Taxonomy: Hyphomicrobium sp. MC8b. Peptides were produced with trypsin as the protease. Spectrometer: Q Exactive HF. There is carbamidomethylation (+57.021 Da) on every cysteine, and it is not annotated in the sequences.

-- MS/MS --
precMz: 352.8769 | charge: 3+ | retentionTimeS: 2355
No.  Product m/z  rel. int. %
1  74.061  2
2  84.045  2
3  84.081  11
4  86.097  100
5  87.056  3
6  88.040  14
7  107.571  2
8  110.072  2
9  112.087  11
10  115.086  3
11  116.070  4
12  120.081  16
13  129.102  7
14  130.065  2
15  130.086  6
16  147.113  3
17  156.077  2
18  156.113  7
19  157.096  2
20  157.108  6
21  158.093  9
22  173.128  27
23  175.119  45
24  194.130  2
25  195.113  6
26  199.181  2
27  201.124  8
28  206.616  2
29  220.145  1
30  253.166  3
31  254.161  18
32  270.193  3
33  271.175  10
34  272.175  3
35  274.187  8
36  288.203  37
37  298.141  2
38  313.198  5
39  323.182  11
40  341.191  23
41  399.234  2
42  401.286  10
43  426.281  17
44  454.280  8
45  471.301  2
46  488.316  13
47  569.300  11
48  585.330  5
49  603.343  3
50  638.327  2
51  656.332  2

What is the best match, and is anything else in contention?
RPSLDSIIR (prob. 99%)

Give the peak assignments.
86.097 L/I immonium, 88.040 D immonium, 112.087 R-NH3 immonium, 157.108 y1-H2O, 158.093 y1-NH3, 173.128 int(SL-CO), 175.119 y1, 201.124 int(SL), 254.161 b2, 270.193 y2-H2O, 271.175 y2-NH3, 288.203 y2, 313.198 a3, 323.182 b3-H2O, 341.191 b3, 401.286 y3, 426.281 a4, 454.280 b4, 488.316 y4, 569.300 b5, 585.330 y5-H2O, 603.343 y5, 638.327 b6-H2O, 656.332 b6

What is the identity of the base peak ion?
m/z 86.097 is L/I immonium: the immonium ion of leucine or isoleucine.